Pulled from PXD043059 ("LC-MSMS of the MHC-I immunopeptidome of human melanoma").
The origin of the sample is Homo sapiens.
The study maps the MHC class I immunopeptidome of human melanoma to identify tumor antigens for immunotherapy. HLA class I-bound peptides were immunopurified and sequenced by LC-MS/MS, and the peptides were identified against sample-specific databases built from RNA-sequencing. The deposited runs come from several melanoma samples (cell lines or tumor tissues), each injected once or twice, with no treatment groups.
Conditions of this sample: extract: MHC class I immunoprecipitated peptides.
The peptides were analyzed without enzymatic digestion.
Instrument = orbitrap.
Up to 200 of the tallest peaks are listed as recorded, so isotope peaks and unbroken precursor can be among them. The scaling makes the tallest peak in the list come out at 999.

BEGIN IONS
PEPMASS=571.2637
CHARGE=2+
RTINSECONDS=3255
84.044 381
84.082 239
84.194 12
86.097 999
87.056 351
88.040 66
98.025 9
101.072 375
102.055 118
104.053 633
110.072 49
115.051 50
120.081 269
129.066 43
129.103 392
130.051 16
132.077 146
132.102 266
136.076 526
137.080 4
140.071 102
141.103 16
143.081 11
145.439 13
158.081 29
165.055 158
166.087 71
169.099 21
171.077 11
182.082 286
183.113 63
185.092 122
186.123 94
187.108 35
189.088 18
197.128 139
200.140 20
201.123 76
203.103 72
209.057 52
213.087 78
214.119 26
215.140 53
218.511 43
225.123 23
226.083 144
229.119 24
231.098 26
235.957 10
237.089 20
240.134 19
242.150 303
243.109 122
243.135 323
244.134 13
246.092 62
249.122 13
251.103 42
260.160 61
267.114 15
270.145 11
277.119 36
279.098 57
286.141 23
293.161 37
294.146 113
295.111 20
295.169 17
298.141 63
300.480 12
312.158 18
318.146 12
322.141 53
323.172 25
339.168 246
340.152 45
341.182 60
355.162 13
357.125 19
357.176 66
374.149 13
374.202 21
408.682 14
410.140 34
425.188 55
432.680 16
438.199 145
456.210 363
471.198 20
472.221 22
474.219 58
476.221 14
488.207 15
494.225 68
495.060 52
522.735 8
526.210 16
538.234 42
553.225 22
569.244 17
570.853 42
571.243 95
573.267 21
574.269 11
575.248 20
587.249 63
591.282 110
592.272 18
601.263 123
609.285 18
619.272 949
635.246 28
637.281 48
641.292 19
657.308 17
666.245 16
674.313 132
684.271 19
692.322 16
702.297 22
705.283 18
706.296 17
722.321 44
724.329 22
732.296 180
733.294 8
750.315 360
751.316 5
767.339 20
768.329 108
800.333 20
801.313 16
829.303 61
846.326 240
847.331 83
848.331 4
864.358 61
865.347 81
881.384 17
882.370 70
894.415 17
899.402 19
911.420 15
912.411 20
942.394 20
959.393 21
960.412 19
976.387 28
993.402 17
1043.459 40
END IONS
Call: ETKDYMNQL
Est. probability: 0.99
Not ruled out: none found
Theoretical neutral mass: 1140.5121 Da
Bonds covered: 6 of 8
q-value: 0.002
From protein: F-box only protein 38 (FBXO38, Q6PIJ6)
Residues: 25-33
Order not fixed by the main ion series: E1-T2, K3-D4
Assigned peaks: 132.102 [y1], 260.160 [y2], 374.202 [y3], 911.420 [y7], 456.210 [y7^2], 231.098 [b2], 474.219 [b4], 637.281 [b5], 768.329 [b6], 882.370 [b7], 242.150 [y2-H2O], 243.135 [y2-NH3], 357.176 [y3-NH3], 894.415 [y7-NH3], 213.087 [b2-H2O], 341.182 [b3-H2O], 619.272 [b5-H2O], 750.315 [b6-H2O], 864.358 [b7-H2O], 865.347 [b7-NH3], 432.680 [b7-H2O^2], 993.402 [b8-NH3], 102.055 [a1], 203.103 [a2], 609.285 [a5], 243.109 [int NQ], 246.092 [int MN], 251.103 [int DY-CO], 267.114 [int YM-CO], 279.098 [int DY], 295.111 [int YM], 374.149 [int MNQ], 410.140 [int DYM], 538.234 [int KDYM], 84.044 [immonium E-H2O], 84.082 [immonium K-NH3], 86.097 [immonium L/I], 87.056 [immonium N], 88.040 [immonium D], 101.072 [immonium Q], 104.053 [immonium M], 136.076 [immonium Y], 137.080 [immonium Y 13C], 751.316 [b6-H2O 13C]